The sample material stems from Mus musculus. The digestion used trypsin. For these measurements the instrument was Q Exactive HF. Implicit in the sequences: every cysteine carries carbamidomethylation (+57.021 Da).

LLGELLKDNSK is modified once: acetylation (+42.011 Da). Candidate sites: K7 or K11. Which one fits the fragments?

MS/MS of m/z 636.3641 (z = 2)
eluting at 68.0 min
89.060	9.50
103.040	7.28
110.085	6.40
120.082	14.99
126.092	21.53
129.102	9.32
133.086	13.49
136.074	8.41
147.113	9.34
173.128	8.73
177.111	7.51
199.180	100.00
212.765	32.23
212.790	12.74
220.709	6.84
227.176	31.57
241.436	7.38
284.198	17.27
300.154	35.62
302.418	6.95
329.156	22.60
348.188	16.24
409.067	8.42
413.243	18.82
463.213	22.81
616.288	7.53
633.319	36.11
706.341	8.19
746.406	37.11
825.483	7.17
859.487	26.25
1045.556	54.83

Looking at y1 at 147.113, y3 at 348.188 and y4 at 463.213, the match is with K7, not with K11. The residue carrying it is K7: LLGELLK(ac)DNSK.

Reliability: very strong, 99%
Peak labels:
126.092 → K(ac)-17 immonium
129.102 → y1-18
147.113 → y1
199.180 → a2
227.176 → b2
284.198 → b3
300.154 → int. LGE
348.188 → y3
413.243 → b4
463.213 → y4
616.288 → y5-17
633.319 → y5
746.406 → y6
859.487 → y7
1045.556 → y9